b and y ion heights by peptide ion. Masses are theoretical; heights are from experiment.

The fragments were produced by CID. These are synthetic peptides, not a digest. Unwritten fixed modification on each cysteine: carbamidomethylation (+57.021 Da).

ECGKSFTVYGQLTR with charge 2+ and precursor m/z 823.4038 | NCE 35
• 276.17 = 5 y(2)
• 290.08 = 5 b(2)
• 347.10 = 1 b(3)
• 389.25 = 10 y(3)
• 455.21 = 1 b(8)++
• 469.26 = 3 y(8)++
• 475.20 = 5 b(4)
• 517.31 = 11 y(4)
• 536.74 = 1 b(9)++
• 562.23 = 10 b(5)
• 565.25 = 1 b(10)++
• 574.33 = 52 y(5)
• 586.31 = 5 y(10)++
• 629.28 = 2 b(11)++
• 678.87 = 22 y(12)++
• 709.30 = 13 b(6)
• 736.35 = 3 b(13)++
• 737.39 = 100 y(6)
• 810.35 = 5 b(7)
• 836.46 = 43 y(7)
• 909.41 = 12 b(8)
• 937.51 = 78 y(8)
• 1072.48 = 13 b(9)
• 1084.58 = 58 y(9)
• 1129.50 = 5 b(10)
• 1171.61 = 100 y(10)
• 1257.56 = 8 b(11)
• 1299.71 = 6 y(11)
• 1356.73 = 15 y(12)
• 1370.64 = 3 b(12)
• 1471.69 = 6 b(13)
• 1516.76 = 1 y(13)

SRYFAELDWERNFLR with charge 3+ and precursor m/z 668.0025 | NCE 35
• 244.14 = 3 b(2)
• 275.16 = 1 y(4)++
• 288.20 = 1 y(2)
• 313.16 = 1 b(5)++
• 353.21 = 10 y(5)++
• 377.68 = 1 b(6)++
• 407.20 = 1 b(3)
• 417.73 = 1 y(6)++
• 434.22 = 1 b(7)++
• 435.27 = 2 y(3)
• 491.74 = 1 b(8)++
• 510.77 = 100 y(7)++
• 549.31 = 7 y(4)
• 554.27 = 2 b(4)
• 568.29 = 3 y(8)++
• 624.83 = 24 y(9)++
• 625.31 = 32 b(5)
• 649.30 = 1 b(10)++
• 689.35 = 6 y(10)++
• 705.42 = 2 y(5)
• 724.87 = 7 y(11)++
• 727.35 = 6 b(11)++
• 754.35 = 27 b(6)
• 784.37 = 8 b(12)++
• 798.40 = 17 y(12)++
• 834.46 = 1 y(6)
• 857.90 = 18 b(13)++
• 867.44 = 5 b(7)
• 879.93 = 45 y(13)++
• 914.44 = 29 b(14)++
• 982.46 = 68 b(8)
• 1020.54 = 1 y(7)
• 1135.56 = 1 y(8)
• 1168.54 = 2 b(9)
• 1297.58 = 3 b(10)
• 1714.80 = 1 b(13)

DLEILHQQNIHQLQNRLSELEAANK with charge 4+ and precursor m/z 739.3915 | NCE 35
• 202.12 = 1 y(4)++
• 229.12 = 5 b(2)
• 261.16 = 2 y(2)
• 323.18 = 1 y(6)++
• 332.19 = 2 y(3)
• 358.16 = 17 b(3)
• 361.20 = 1 b(6)++
• 377.54 = 1 y(10)+++
• 403.23 = 8 y(4)
• 415.56 = 1 y(11)+++
• 425.23 = 2 b(7)++
• 458.24 = 1 y(12)+++
• 471.24 = 10 b(4)
• 489.26 = 1 b(8)++
• 490.59 = 1 b(12)+++
• 495.94 = 1 y(13)+++
• 532.27 = 3 y(5)
• 538.63 = 1 y(14)+++
• 546.28 = 2 b(9)++
• 565.81 = 2 y(10)++
• 570.97 = 1 b(14)+++
• 584.31 = 17 y(15)+++
• 584.33 = 17 b(5)
• 602.82 = 3 b(10)++
• 622.01 = 8 y(16)+++
• 622.83 = 3 y(11)++
• 645.36 = 5 y(6)
• 660.02 = 5 y(17)+++
• 661.02 = 5 b(16)+++
• 671.35 = 9 b(11)++
• 686.86 = 6 y(12)++
• 702.71 = 6 y(18)+++
• 721.39 = 8 b(6)
• 727.72 = 3 b(18)+++
• 743.40 = 3 y(13)++
• 745.39 = 5 y(19)+++
• 770.74 = 12 b(19)+++
• 774.40 = 3 y(7)
• 791.08 = 34 y(20)+++
• 791.92 = 100 b(13)++
• 807.43 = 31 y(14)++
• 808.43 = 17 b(20)+++
• 849.45 = 5 b(7)
• 851.45 = 27 b(21)+++
• 855.95 = 4 b(14)++
• 861.43 = 15 y(8)
• 875.12 = 23 b(22)+++
• 875.96 = 53 y(15)++
• 898.80 = 8 b(23)+++
• 909.48 = 42 y(23)+++
• 912.97 = 3 b(15)++
• 932.51 = 6 y(16)++
• 947.18 = 1 y(24)+++
• 974.52 = 2 y(9)
• 977.51 = 5 b(8)
• 989.53 = 5 y(17)++
• 991.02 = 2 b(16)++
• 1047.56 = 1 b(17)++
• 1053.56 = 8 y(18)++
• 1091.55 = 5 b(9)
• 1117.59 = 8 y(19)++
• 1130.62 = 1 y(10)
• 1155.60 = 4 b(19)++
• 1186.11 = 1 y(20)++
• 1204.63 = 8 b(10)
• 1242.66 = 1 y(21)++
• 1244.66 = 1 y(11)
• 1276.66 = 2 b(21)++
• 1299.20 = 1 y(22)++
• 1312.18 = 1 b(22)++
• 1341.69 = 1 b(11)
• 1363.72 = 1 y(23)++
• 1372.72 = 1 y(12)
• 1404.72 = 1 b(24)++
• 1469.75 = 1 b(12)
• 1485.80 = 1 y(13)
• 1613.86 = 1 y(14)
• 1710.89 = 1 b(14)

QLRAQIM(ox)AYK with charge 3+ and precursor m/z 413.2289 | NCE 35
• 147.11 = 21 y(1)
• 191.11 = 2 y(3)++
• 199.63 = 2 b(3)++
• 235.15 = 2 b(4)++
• 242.15 = 4 b(2)
• 264.63 = 16 y(4)++
• 299.18 = 5 b(5)++
• 310.18 = 19 y(2)
• 321.17 = 29 y(5)++
• 355.72 = 5 b(6)++
• 381.21 = 67 y(3)
• 385.20 = 10 y(6)++
• 398.25 = 13 b(3)
• 420.72 = 57 y(7)++
• 429.24 = 1 b(7)++
• 464.76 = 12 b(8)++
• 469.29 = 22 b(4)
• 498.77 = 26 y(8)++
• 528.25 = 100 y(4)
• 546.29 = 65 b(9)++
• 555.31 = 16 y(9)++
• 597.35 = 4 b(5)
• 641.33 = 35 y(5)
• 710.43 = 1 b(6)
• 769.39 = 1 y(6)
• 840.43 = 3 y(7)
• 928.50 = 1 b(8)

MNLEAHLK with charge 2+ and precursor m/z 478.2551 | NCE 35
• 147.11 = 2 y(1)
• 234.65 = 1 y(4)++
• 246.09 = 45 b(2)
• 260.20 = 9 y(2)
• 299.17 = 1 y(5)++
• 348.66 = 1 b(6)++
• 355.71 = 6 y(6)++
• 359.17 = 16 b(3)
• 397.26 = 9 y(3)
• 405.20 = 1 b(7)++
• 412.73 = 29 y(7)++
• 468.29 = 29 y(4)
• 488.22 = 4 b(4)
• 559.25 = 2 b(5)
• 597.34 = 63 y(5)
• 696.31 = 11 b(6)
• 710.42 = 100 y(6)
• 809.40 = 13 b(7)
• 824.46 = 40 y(7)

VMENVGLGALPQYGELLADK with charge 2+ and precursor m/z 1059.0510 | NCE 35
• 333.18 = 1 y(3)
• 360.16 = 1 b(3)
• 446.26 = 2 y(4)
• 474.20 = 2 b(4)
• 559.34 = 2 y(5)
• 567.30 = 1 y(10)++
• 573.27 = 4 b(5)
• 630.29 = 1 b(6)
• 659.36 = 1 y(12)++
• 688.39 = 1 y(6)
• 743.38 = 4 b(7)
• 744.41 = 1 y(14)++
• 745.41 = 5 y(7)
• 800.40 = 1 b(8)
• 822.45 = 1 y(16)++
• 871.43 = 9 b(9)
• 879.48 = 2 y(17)++
• 908.47 = 4 y(8)
• 944.00 = 2 y(18)++
• 984.52 = 28 b(10)
• 1009.52 = 1 y(19)++
• 1036.53 = 2 y(9)
• 1081.57 = 1 b(11)
• 1133.58 = 100 y(10)
• 1209.63 = 1 b(12)
• 1246.67 = 26 y(11)
• 1317.70 = 9 y(12)
• 1372.69 = 2 b(13)
• 1374.73 = 33 y(13)
• 1429.71 = 1 b(14)
• 1487.81 = 4 y(14)
• 1544.83 = 20 y(15)
• 1558.76 = 1 b(15)
• 1643.90 = 2 y(16)
• 1671.84 = 2 b(16)
• 1757.94 = 1 y(17)
• 1784.93 = 3 b(17)
• 1855.96 = 1 b(18)
• 1886.99 = 1 y(18)
• 1970.99 = 1 b(19)

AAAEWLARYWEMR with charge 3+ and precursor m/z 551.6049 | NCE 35
• 175.12 = 1 y(1)
• 214.12 = 2 b(3)
• 218.10 = 1 y(3)++
• 306.16 = 4 y(2)
• 311.14 = 1 y(4)++
• 343.16 = 4 b(4)
• 392.68 = 2 y(5)++
• 435.20 = 30 y(3)
• 435.24 = 30 b(8)++
• 470.73 = 8 y(6)++
• 506.25 = 16 y(7)++
• 516.77 = 7 b(9)++
• 529.24 = 11 b(5)
• 562.79 = 14 y(8)++
• 609.81 = 3 b(10)++
• 621.28 = 6 y(4)
• 642.32 = 5 b(6)
• 655.83 = 33 y(9)++
• 674.33 = 3 b(11)++
• 713.36 = 3 b(7)
• 720.35 = 25 y(10)++
• 739.85 = 1 b(12)++
• 755.87 = 100 y(11)++
• 784.34 = 14 y(5)
• 791.39 = 7 y(12)++
• 869.46 = 2 b(8)
• 940.45 = 1 y(6)
• 1032.53 = 2 b(9)
• 1218.61 = 1 b(10)

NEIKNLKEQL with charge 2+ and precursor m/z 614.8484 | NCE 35
• 244.09 = 53 b(2)
• 260.16 = 11 y(2)
• 300.16 = 2 b(5)++
• 356.70 = 10 b(6)++
• 357.18 = 80 b(3)
• 389.20 = 9 y(3)
• 420.75 = 2 b(7)++
• 436.76 = 12 y(7)++
• 485.27 = 23 b(4)
• 493.31 = 83 y(8)++
• 517.30 = 47 y(4)
• 549.30 = 83 b(9)++
• 599.31 = 13 b(5)
• 630.38 = 21 y(5)
• 712.40 = 48 b(6)
• 744.43 = 91 y(6)
• 840.49 = 31 b(7)
• 872.52 = 100 y(7)
• 969.54 = 29 b(8)
• 985.60 = 47 y(8)
• 1097.59 = 1 b(9)
• 1114.65 = 1 y(9)

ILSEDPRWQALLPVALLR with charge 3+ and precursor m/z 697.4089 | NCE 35
• 201.15 = 1 y(3)++
• 227.18 = 4 b(2)
• 236.67 = 1 y(4)++
• 286.20 = 1 y(5)++
• 288.20 = 1 y(2)
• 314.21 = 1 b(3)
• 334.73 = 8 y(6)++
• 391.27 = 2 y(7)++
• 401.29 = 1 y(3)
• 406.22 = 1 b(7)++
• 443.25 = 1 b(4)
• 472.32 = 3 y(4)
• 483.33 = 1 y(9)++
• 499.26 = 1 b(8)++
• 547.36 = 2 y(10)++
• 558.28 = 8 b(5)
• 563.29 = 3 b(9)++
• 571.39 = 2 y(5)
• 598.81 = 18 b(10)++
• 640.40 = 2 y(11)++
• 655.33 = 18 b(6)
• 655.35 = 18 b(11)++
• 668.45 = 52 y(6)
• 711.89 = 9 b(12)++
• 718.45 = 1 y(12)++
• 760.42 = 1 b(13)++
• 766.97 = 47 y(13)++
• 781.53 = 7 y(7)
• 809.95 = 1 b(14)++
• 811.43 = 1 b(7)
• 824.49 = 8 y(14)++
• 845.47 = 1 b(15)++
• 889.01 = 6 y(15)++
• 894.61 = 3 y(8)
• 932.53 = 100 y(16)++
• 958.55 = 1 b(17)++
• 965.65 = 2 y(9)
• 989.07 = 6 y(17)++
• 997.51 = 1 b(8)
• 1093.71 = 1 y(10)
• 1125.57 = 1 b(9)
• 1196.61 = 1 b(10)
• 1279.79 = 1 y(11)
• 1309.69 = 1 b(11)
• 1422.77 = 2 b(12)
• 1519.83 = 1 b(13)
• 1532.94 = 1 y(13)
• 1647.97 = 1 y(14)
• 1803.02 = 1 b(16)

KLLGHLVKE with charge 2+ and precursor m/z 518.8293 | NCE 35
• 148.06 = 7 y(1)
• 242.19 = 12 b(2)
• 275.18 = 2 b(5)++
• 276.16 = 28 y(2)
• 313.19 = 1 y(5)++
• 331.72 = 3 b(6)++
• 355.27 = 56 b(3)
• 375.22 = 12 y(3)
• 381.26 = 5 b(7)++
• 398.24 = 3 y(7)++
• 412.29 = 4 b(4)
• 445.30 = 60 b(8)++
• 454.78 = 12 y(8)++
• 488.31 = 11 y(4)
• 549.35 = 11 b(5)
• 625.37 = 6 y(5)
• 662.43 = 27 b(6)
• 682.39 = 45 y(6)
• 761.50 = 100 b(7)
• 795.47 = 47 y(7)
• 889.60 = 53 b(8)
• 908.56 = 31 y(8)

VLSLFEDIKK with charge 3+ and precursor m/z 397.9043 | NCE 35
• 147.11 = 1 y(1)
• 194.65 = 1 y(3)++
• 213.16 = 9 b(2)
• 252.16 = 1 y(4)++
• 275.21 = 1 y(2)
• 300.19 = 1 b(3)
• 316.68 = 1 y(5)++
• 388.29 = 1 y(3)
• 390.22 = 2 y(6)++
• 413.28 = 1 b(4)
• 446.76 = 2 y(7)++
• 490.28 = 100 y(8)++
• 503.32 = 1 y(4)
• 523.30 = 1 b(9)++
• 546.82 = 10 y(9)++
• 560.34 = 1 b(5)
• 632.36 = 1 y(5)
• 689.39 = 1 b(6)
• 779.43 = 2 y(6)
• 804.41 = 1 b(7)
• 892.51 = 1 y(7)
• 917.50 = 1 b(8)
• 979.55 = 1 y(8)

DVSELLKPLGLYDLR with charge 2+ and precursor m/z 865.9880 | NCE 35
• 288.20 = 13 y(2)
• 302.13 = 1 b(3)
• 393.22 = 1 b(7)++
• 403.23 = 1 y(3)
• 425.25 = 1 y(7)++
• 431.18 = 4 b(4)
• 473.77 = 1 y(8)++
• 498.29 = 1 b(9)++
• 537.82 = 2 y(9)++
• 544.26 = 10 b(5)
• 566.29 = 1 y(4)
• 583.34 = 1 b(11)++
• 594.36 = 1 y(10)++
• 650.90 = 3 y(11)++
• 657.35 = 9 b(6)
• 679.38 = 1 y(5)
• 715.42 = 1 y(12)++
• 722.39 = 1 b(13)++
• 736.40 = 5 y(6)
• 758.94 = 6 y(13)++
• 785.44 = 1 b(7)
• 808.47 = 11 y(14)++
• 849.48 = 2 y(7)
• 882.49 = 1 b(8)
• 946.54 = 100 y(8)
• 995.58 = 1 b(9)
• 1052.60 = 1 b(10)
• 1074.63 = 29 y(9)
• 1165.68 = 1 b(11)
• 1187.71 = 15 y(10)
• 1300.80 = 3 y(11)
• 1328.75 = 2 b(12)
• 1429.84 = 1 y(12)
• 1443.77 = 23 b(13)
• 1516.87 = 1 y(13)
• 1556.86 = 1 b(14)

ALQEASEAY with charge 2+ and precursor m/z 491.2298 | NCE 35
• 182.08 = 60 y(1)
• 185.13 = 2 b(2)
• 253.12 = 11 y(2)
• 313.19 = 5 b(3)
• 382.16 = 20 y(3)
• 442.23 = 11 b(4)
• 469.19 = 100 y(4)
• 513.27 = 55 b(5)
• 540.23 = 10 y(5)
• 600.30 = 24 b(6)
• 669.27 = 7 y(6)
• 729.34 = 11 b(7)
• 797.33 = 1 y(7)
• 800.38 = 49 b(8)

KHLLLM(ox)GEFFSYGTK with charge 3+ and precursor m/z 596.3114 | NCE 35
• 248.16 = 3 y(2)
• 266.16 = 7 b(2)
• 278.14 = 1 y(5)++
• 303.21 = 2 b(5)++
• 305.18 = 7 y(3)
• 351.68 = 6 y(6)++
• 376.73 = 14 b(6)++
• 379.25 = 18 b(3)
• 405.24 = 6 b(7)++
• 425.21 = 19 y(7)++
• 468.25 = 16 y(4)
• 469.76 = 90 b(8)++
• 489.73 = 3 y(8)++
• 492.33 = 16 b(4)
• 518.24 = 3 y(9)++
• 543.29 = 70 b(9)++
• 555.28 = 47 y(5)
• 591.76 = 1 y(10)++
• 605.41 = 19 b(5)
• 616.83 = 16 b(10)++
• 648.30 = 24 y(11)++
• 660.34 = 8 b(11)++
• 702.35 = 79 y(6)
• 704.84 = 29 y(12)++
• 741.88 = 6 b(12)++
• 752.45 = 17 b(6)
• 761.39 = 22 y(13)++
• 770.39 = 6 b(13)++
• 809.47 = 8 b(7)
• 820.91 = 9 b(14)++
• 829.92 = 7 y(14)++
• 849.41 = 100 y(7)
• 938.51 = 18 b(8)
• 978.46 = 8 y(8)
• 1035.48 = 38 y(9)
• 1085.58 = 6 b(9)
• 1182.51 = 4 y(10)
• 1232.65 = 1 b(10)
• 1295.60 = 1 y(11)
• 1319.68 = 1 b(11)
• 1408.68 = 1 y(12)
• 1482.74 = 1 b(12)